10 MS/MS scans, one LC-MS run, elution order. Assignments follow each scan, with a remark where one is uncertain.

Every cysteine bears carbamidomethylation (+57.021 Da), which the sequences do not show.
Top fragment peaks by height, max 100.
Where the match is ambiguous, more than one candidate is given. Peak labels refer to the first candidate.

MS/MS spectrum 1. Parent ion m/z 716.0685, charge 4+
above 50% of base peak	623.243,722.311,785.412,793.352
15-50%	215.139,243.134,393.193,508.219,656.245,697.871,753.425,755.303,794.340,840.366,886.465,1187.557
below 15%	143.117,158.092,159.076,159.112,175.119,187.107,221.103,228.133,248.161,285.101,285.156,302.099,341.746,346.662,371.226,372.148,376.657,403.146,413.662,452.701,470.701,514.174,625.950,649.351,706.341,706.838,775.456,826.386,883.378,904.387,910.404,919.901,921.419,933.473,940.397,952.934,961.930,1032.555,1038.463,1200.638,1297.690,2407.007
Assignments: y1 +R 175.119, y3 +MS 393.193, y4 +D 508.219, y5 +D 623.243, y6 +V 722.311, y7 +A 793.352, y8 +Q 921.419, b2 +M(+15.99)H 285.101, b5 +NEQ 656.245, b6 +V 755.303, b7 +Q 883.378, b8 +G 940.397, b8^2+ 470.701, b15^2+ 840.366, y1-17 158.092, y8-17 904.387, y8-17^2+ 452.701, b2-64 221.103, b17-18^2+ 910.404, TG internal 159.076, VS-28 internal 159.112, VS internal 187.107, QV internal 228.133, VQG internal 285.156, NEQ internal 372.148
Interpretation: M(+15.99)HNEQVQGLVSHDGMTGTQAVDDMSR as its M+2 isotope, 0.98

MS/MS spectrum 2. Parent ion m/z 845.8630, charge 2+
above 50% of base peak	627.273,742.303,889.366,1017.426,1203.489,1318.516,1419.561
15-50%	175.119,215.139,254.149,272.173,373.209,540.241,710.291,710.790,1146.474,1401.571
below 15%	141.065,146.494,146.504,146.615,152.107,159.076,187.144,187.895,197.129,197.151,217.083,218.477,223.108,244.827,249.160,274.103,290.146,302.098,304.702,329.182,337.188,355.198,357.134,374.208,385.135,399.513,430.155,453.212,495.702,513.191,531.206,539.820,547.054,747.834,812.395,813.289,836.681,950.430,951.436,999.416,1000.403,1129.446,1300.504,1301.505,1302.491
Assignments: y1 +R 175.119, y2 +D 290.146, y3 +Y 453.212, y4 +S 540.241, y5 +S 627.273, y6 +D 742.303, y7 +F 889.366, y8 +Q 1017.426, y9 +E 1146.474, y10 +G 1203.489, y11 +N(+0.98) 1318.516, y12 +T 1419.561, y12^2+ 710.291, b2 +GT 159.076, b4 +LT 373.209, b13 1401.571, y8-18 999.416, y8-17 1000.403, y9-17 1129.446, y11-18 1300.504, y11-17 1301.505, b2-18 141.065, b3-18 254.149, b4-18 355.198, TL-28 internal 187.144, TL-18 internal 197.129, TL internal 215.139, TN(+0.98) internal 217.083, TN(+0.98)G internal 274.103, N(+0.98)GE internal 302.098, N(+0.98)GEQ internal 430.155, y12^2+ isotope 710.790
Interpretation: GTLTN(+0.98)GEQFDSSYDR, 0.99

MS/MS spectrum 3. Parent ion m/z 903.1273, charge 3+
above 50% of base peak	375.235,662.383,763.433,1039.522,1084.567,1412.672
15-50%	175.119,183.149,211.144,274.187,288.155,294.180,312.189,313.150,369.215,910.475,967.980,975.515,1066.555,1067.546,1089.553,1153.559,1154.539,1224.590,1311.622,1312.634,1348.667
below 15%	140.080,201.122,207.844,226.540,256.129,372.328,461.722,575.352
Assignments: y1 +R 175.119, y2 +V 274.187, y3 +T 375.235, y5 +TV 575.352, y6 +S 662.383, y7 +T 763.433, y8 +M(+15.99) 910.475, y10 +NE 1153.559, y11 +A 1224.590, y12 +S 1311.622, y13 +T 1412.672, y19^2+ 967.980, b12 1084.567, y9-64 975.515, y10-64 1089.553, y13-64 1348.667, b3-18 256.129, b4-18 369.215, b12-18 1066.555, b12-17 1067.546, PI-28 internal 183.149, SL internal 201.122, PI internal 211.144, SSL internal 288.155, NTP internal 313.150, y12 isotope 1312.634
Interpretation: VSSLLGNTPSGAPITSANEM(+15.99)TSTVTVR as its M+1 isotope, 0.99

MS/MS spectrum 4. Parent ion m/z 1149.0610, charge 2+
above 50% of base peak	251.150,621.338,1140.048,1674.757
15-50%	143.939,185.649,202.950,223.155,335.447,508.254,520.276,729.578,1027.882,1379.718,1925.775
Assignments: y15 1674.757, b2 +HL 251.150, b4 +EQ 508.254, b5 +L 621.338, a2 223.155
Interpretation: HLEQLPDLAHNVETFTMDGK as its M+2 isotope, 0.60

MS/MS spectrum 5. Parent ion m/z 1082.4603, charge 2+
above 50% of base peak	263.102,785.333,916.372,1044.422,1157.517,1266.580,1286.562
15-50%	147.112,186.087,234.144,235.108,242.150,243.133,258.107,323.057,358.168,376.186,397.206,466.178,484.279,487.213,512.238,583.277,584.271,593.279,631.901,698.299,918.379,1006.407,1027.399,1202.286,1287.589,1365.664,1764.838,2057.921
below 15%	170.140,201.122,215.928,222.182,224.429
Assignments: y1 +K 147.112, y2 +S 234.144, y3 +Y 397.206, y4 +D 512.238, y5 +A 583.277, y6 +D 698.299, y7 +S 785.333, y8 +M 916.372, y9 +Q 1044.422, y10 +L 1157.517, y11 +E 1286.562, b2 +FD 263.102, b3 +L 376.186, b8 1006.407, y9-17 1027.399, b4-18 487.213, a2 235.108, LQ internal 242.150, LE internal 243.133, QE internal 258.107
Interpretation: FDLEEDQELQMSDADYSK as its M+1 isotope, 0.99

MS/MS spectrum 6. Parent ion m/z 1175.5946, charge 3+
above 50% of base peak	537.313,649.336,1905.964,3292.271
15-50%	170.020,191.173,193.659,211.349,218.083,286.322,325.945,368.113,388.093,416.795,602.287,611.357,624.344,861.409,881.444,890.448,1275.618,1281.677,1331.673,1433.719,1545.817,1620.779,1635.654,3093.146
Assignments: y5 537.313, y6 +S 624.344, y8 +QE 881.444, y12 1331.673, y14 +LT 1545.817, b7 649.336, b9 +PD 861.409, b13^2+ 602.287, b32^2+ 1620.779
Interpretation: AIHAGQAPDPSTGAIMTPVYLTSTYVQESPGVHK as its M+1 isotope, 0.90

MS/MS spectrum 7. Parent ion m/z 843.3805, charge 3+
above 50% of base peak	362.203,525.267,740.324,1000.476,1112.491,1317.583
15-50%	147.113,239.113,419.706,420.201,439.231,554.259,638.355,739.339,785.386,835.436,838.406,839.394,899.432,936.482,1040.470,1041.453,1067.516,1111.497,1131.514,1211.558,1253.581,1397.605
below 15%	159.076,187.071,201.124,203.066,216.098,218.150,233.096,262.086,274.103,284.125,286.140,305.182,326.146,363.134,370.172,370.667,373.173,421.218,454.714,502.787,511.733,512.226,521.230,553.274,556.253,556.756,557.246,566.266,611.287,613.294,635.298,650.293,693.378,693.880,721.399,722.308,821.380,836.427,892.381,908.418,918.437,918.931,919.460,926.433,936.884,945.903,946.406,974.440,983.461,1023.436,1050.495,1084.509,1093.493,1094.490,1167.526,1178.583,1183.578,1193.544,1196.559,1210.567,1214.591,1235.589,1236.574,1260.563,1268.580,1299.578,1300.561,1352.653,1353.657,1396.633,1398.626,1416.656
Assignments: y1 +K 147.113, y2 +A 218.150, y3 +S 305.182, y4 +G 362.203, y5 +Y 525.267, y6 +I 638.355, y7 +M(+15.99) 785.386, y8 +N 899.432, y9 +T 1000.476, y10 +M 1131.514, y10^2+ 566.266, y11 +E 1260.563, y12 +G 1317.583, y13 +V 1416.656, b2 +HT 239.113, b3 +S 326.146, b4 +I 439.231, b5 +N(+0.98) 554.259, b6 +G 611.287, b7 +E 740.324, b7^2+ 370.667, b8 +V 839.394, b8^2+ 420.201, b9 +S 926.433, b10 +D 1041.453, b10^2+ 521.230, b11 +A 1112.491, b11^2+ 556.756, b12 +V 1211.558, b13 +G 1268.580, b14 +E 1397.605, b18^2+ 945.903, y2-17 201.124, y8-64 835.436, y9-64 936.482, y9-17 983.461, y10-64 1067.516, y11-64 1196.559, y12-64 1253.581, y12-18 1299.578, y12-17 1300.561, y12-18^2+ 650.293, y13-64 1352.653, y13-18 1398.626, y21-17^2+ 1093.493, b4-18 421.218, b7-18 722.308, b8-18 821.380, b9-18 908.418, b9-18^2+ 454.714, b10-18 1023.436, b10-18^2+ 512.226, b11-18 1094.490, b12-18 1193.544, b18-18^2+ 936.884, SA internal 159.076, GE internal 187.071, SD internal 203.066, TN internal 216.098, MT internal 233.096, NM(+15.99) internal 262.086, SDA internal 274.103, IN(+0.98)G internal 286.140, TNM(+15.99) internal 363.134, SIN(+0.98)G internal 373.173, b18^2+ isotope 946.406, y13-64 isotope 1353.657
Interpretation: HTSIN(+0.98)GEVSDAVGEMTNM(+15.99)IYGSAK, 0.98

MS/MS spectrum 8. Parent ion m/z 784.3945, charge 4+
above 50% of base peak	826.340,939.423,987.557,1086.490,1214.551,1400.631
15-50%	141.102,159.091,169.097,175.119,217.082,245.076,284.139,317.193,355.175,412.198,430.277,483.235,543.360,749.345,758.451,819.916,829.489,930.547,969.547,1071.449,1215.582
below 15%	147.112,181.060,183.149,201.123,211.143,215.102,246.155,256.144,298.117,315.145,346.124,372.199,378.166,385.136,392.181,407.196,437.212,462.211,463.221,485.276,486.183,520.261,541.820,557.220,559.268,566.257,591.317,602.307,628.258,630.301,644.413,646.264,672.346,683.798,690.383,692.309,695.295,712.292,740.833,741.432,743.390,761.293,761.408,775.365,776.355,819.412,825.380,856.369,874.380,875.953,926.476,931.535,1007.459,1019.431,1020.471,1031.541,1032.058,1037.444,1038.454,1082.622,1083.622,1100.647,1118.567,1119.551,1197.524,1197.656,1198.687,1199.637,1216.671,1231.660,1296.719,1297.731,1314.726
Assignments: y1 +K 147.112, y3 +ME 407.196, y5 +AL 591.317, y6 +V 690.383, y7 +A 761.408, y10 +VEE 1118.567, y11 +L 1231.660, y15^2+ 819.412, y16^2+ +L 875.953, y17^2+ +T 926.476, y19^2+ +PI 1031.541, b6 712.292, b7 +I 825.380, b9 +MD 1071.449, y15^2+ isotope 819.916
Interpretation: KYESGM(+15.99)IMDPITLGPDHLVEEAVALMEK as its M+2 isotope, 0.90

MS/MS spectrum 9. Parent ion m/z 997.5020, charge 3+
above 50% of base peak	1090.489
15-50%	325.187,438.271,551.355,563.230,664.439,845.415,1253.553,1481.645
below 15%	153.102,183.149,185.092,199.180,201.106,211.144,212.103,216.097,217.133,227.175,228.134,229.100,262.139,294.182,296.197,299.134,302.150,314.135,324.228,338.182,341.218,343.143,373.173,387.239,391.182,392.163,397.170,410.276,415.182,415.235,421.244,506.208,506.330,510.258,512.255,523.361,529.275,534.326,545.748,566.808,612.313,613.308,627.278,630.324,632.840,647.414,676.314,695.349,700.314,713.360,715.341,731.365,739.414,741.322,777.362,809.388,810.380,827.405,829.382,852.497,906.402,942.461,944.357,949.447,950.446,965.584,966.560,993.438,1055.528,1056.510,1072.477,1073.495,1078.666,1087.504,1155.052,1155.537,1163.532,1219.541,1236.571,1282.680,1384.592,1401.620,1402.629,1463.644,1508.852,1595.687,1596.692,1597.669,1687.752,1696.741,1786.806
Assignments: y2 +DK 262.139, y3 +E 391.182, y4 +D 506.208, y5 +G 563.230, y6 +I 676.314, y7 +T 777.362, y8 +E 906.402, y9 +S 993.438, y10 +P 1090.489, y10^2+ 545.748, y11 +Y 1253.553, y11^2+ 627.278, y12 +M 1384.592, y13 +P 1481.645, y13^2+ 741.322, y14 +N 1595.687, y15 +T 1696.741, y21^2+ 1163.532, b2 +LL 227.175, b3 +P 324.228, b5 +LN 551.355, b6 +I 664.439, b9 +PGF 965.584, b10 +I 1078.666, b14 1508.852, y3-18 373.173, y10-18 1072.477, y13-18 1463.644, b5-17 534.326, b6-17 647.414, a2 199.180, a5 523.361, LP-28 internal 183.149, PS internal 185.092, PM-28 internal 201.106, LP internal 211.144, NP internal 212.103, NT internal 216.097, LN internal 228.134, PM internal 229.100, PGF internal 302.150, PSE internal 314.135, PLN internal 325.187, LNI internal 341.218, NPM internal 343.143, PMY internal 392.163, PSET internal 415.182, IPGF internal 415.235, LPLN internal 438.271, PGFIN internal 529.275, PGFINT internal 630.324, y14 isotope 1596.692
Interpretation: LLPLNIPGFINTTNPMYPSETIGDEDK as its M+1 isotope, 0.98

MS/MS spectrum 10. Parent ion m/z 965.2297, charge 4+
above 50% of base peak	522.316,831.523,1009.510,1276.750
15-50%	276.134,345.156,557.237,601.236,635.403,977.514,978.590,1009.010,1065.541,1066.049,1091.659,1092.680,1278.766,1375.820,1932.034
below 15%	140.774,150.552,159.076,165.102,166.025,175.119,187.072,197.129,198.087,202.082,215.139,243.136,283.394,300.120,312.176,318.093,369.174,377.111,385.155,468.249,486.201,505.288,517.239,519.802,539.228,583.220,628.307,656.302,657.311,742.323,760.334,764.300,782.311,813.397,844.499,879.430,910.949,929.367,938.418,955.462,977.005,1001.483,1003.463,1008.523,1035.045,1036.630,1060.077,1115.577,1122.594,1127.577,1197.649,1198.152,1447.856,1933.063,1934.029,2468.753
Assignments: y1 +R 175.119, y2 +H 312.176, y4 +PI 522.316, y5 +I 635.403, y7 +PV 831.523, y8 +F 978.590, y9 +L 1091.659, y11 +GQ 1276.750, y12 +V 1375.820, y17 1932.034, b2 +EL 243.136, b6 782.311, b7 +F 929.367, y4-17 505.288, b3-18 385.155, b5-18 601.236, b6-18 764.300, a2 215.139, VP internal 197.129, SN internal 202.082, FQ internal 276.134, PDS internal 300.120, SWA internal 345.156, CDT internal 377.111, PDSW internal 486.201, PDSWA internal 557.237, PDSWAV internal 656.302, PDSWAV internal isotope 657.311
Interpretation: ELCDTYFSNFSVFQSVPDSWAVGQLFPVIPIHR as its M+2 isotope, 0.85

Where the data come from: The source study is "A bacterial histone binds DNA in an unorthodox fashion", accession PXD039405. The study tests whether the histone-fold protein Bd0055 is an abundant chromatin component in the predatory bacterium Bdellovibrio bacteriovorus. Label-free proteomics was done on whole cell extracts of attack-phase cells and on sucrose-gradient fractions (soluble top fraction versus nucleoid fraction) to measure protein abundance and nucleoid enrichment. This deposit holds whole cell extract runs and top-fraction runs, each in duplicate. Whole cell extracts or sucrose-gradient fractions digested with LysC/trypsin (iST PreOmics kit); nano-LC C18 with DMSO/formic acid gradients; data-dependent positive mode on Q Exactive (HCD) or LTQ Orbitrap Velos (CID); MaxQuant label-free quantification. Proteins were subjected to digestion with trypsin. Fragmentation by HCD.